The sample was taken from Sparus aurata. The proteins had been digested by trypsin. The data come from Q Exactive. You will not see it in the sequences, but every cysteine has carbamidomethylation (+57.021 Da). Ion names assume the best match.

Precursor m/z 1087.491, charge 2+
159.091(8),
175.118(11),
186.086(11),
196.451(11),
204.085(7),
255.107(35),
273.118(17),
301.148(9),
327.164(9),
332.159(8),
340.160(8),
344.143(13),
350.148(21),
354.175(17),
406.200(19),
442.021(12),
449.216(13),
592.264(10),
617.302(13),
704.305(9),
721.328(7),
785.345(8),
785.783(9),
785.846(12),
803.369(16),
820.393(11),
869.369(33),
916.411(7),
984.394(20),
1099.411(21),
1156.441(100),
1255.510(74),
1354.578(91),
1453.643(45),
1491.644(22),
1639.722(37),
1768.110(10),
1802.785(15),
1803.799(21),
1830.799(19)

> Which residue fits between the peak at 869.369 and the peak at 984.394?
That is a gap of 115.025, so it matches aspartate (D) (residue mass 115.027).

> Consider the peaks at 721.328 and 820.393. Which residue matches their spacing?
The peaks are 99.065 apart, matching valine (V) with residue mass 99.068.

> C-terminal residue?
Arginine, symbol R.

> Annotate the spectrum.
159.091: Imm-W; 175.118: y1; 186.086: b2; 255.107: b3-H2O; 273.118: b3; 301.148: internal NSV; 350.148: internal YW; 354.175: b4-H2O; 406.200: y4; 449.216: internal VYW; 592.264: y6; 704.305: b6-NH3; 721.328: b6; 803.369: b7-NH3; 820.393: b7; 869.369: y8; 984.394: y9; 1099.411: y10; 1156.441: y11; 1255.510: y12; 1354.578: y13; 1453.643: y14; 1639.722: b15; 1802.785: y16; 1803.799: y16 isotope

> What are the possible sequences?
ANSVYWVVVGDDNYGEGSSR - very strong, 99%

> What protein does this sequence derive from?
Aconitate hydratase, mitochondrial (ACO2, A0A671U3Z9), residues 706 to 725.